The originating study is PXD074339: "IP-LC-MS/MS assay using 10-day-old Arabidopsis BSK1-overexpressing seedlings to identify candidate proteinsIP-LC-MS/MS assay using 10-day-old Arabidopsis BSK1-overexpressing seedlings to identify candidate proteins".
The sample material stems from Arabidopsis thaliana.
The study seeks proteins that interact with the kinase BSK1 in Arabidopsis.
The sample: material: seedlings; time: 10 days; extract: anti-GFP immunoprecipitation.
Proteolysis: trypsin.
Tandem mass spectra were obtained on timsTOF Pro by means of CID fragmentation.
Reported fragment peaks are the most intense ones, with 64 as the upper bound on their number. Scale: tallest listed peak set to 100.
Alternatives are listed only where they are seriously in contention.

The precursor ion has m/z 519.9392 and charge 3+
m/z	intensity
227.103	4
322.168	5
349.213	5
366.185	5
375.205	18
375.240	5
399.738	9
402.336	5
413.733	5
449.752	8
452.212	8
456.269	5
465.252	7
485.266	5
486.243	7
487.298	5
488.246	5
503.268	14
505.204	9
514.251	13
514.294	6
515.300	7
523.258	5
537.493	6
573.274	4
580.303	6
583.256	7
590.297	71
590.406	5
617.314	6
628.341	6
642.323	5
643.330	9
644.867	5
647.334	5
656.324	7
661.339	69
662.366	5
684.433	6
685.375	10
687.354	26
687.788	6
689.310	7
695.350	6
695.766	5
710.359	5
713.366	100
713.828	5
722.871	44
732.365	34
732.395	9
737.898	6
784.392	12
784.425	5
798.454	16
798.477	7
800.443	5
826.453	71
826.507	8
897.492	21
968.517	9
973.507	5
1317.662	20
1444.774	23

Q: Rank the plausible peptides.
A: IAERDAGLAASQAER
P(correct): 99%

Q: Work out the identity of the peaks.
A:
322.168: y6-18^2
375.205: y3
413.733: b8^2
486.243: y4-17
503.268: y4
573.274: y5-17
590.297: y5
643.330: y6-18
661.339: y6
685.375: a7
687.354: y13^2
695.350: b7-18
713.366: b7
722.871: y14^2
732.365: y7
798.454: a8
826.453: b8
897.492: b9
968.517: b10
973.507: y10

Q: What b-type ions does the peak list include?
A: b7, b8, b9 and b10.